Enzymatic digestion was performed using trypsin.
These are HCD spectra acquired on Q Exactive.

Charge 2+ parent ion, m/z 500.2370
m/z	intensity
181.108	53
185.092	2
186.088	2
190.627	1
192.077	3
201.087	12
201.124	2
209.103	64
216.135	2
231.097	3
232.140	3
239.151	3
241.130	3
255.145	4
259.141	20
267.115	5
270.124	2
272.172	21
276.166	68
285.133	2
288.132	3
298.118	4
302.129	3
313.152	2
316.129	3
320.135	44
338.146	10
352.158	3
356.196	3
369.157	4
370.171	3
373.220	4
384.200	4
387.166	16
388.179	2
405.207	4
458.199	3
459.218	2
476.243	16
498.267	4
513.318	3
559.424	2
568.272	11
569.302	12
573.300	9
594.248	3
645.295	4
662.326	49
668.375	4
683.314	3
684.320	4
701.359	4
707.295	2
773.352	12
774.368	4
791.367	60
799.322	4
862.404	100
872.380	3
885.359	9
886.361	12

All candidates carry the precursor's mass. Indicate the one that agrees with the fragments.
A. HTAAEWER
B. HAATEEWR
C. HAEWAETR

C; HAEWAETR.

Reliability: 0.99
Fragment assignments: y7 at 862.404, y2 at 276.166, b2 at 209.103, y6 at 791.367, a2 at 181.108, y5 at 662.326, b3-18 at 320.135, y2-17 at 259.141, y4 at 476.243, int AEW at 387.166, y6-18 at 773.352, int AE at 201.087, b3 at 338.146, int AEW-18 at 369.157, y5-17 at 645.295, y3 at 405.207, int EW-18 at 298.118, int EW at 316.129, int EW-28 at 288.132, int ET at 231.097, y3-17 at 388.179, y4-17 at 459.218